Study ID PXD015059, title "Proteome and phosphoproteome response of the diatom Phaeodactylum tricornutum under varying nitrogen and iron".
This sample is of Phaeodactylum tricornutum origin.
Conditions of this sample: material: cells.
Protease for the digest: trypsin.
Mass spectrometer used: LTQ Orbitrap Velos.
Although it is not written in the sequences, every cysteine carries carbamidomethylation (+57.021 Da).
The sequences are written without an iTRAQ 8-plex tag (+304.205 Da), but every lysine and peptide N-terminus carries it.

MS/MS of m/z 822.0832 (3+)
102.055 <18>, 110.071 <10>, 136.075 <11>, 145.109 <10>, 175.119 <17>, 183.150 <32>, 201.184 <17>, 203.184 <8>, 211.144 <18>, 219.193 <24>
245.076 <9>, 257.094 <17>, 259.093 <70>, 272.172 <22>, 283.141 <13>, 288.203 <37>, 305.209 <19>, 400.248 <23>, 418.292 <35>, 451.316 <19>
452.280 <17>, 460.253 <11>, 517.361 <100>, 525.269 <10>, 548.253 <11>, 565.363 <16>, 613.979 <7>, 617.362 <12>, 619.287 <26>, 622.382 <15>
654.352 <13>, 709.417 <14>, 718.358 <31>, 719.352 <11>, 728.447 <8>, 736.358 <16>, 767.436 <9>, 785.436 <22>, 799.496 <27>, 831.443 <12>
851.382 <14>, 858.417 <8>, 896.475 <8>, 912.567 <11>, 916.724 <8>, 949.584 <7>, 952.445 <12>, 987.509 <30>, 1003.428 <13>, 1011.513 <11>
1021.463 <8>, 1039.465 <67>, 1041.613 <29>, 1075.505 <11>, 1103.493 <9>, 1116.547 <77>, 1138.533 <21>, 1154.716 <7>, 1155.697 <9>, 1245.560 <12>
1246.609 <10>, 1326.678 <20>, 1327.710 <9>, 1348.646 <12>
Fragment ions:
175.119	y1 +R
288.203	y2 +L
460.253	y4 +GD
736.358	y6 +FE
851.382	y7 +D
952.445	y8 +T
1039.465	y9 +S
1138.533	y10 +V
452.280	b1 +F
565.363	b2 +L
622.382	b3 +G
785.436	b4 +Y
987.509	b6 +SD
1116.547	b7 +E
1326.678	b9 +PL
718.358	y6-H2O
1021.463	y9-H2O
767.436	b4-H2O
102.055	E immonium
136.075	Y immonium
305.209	tag ion
First choice: FLGYSDEPLVSTDFEGDLR
Conf.: 99%
Modified residues: only the fixed ones
Formula: C104[13C]7H166N25[15N]O37
Species: Phaeodactylum tricornutum
Precursor neutral mass: 2463.228 Da
Cleavage: one end was not made by the enzyme
Residues the ladder does not order: S5-D6, P8-L9, F14-E15, G16-D17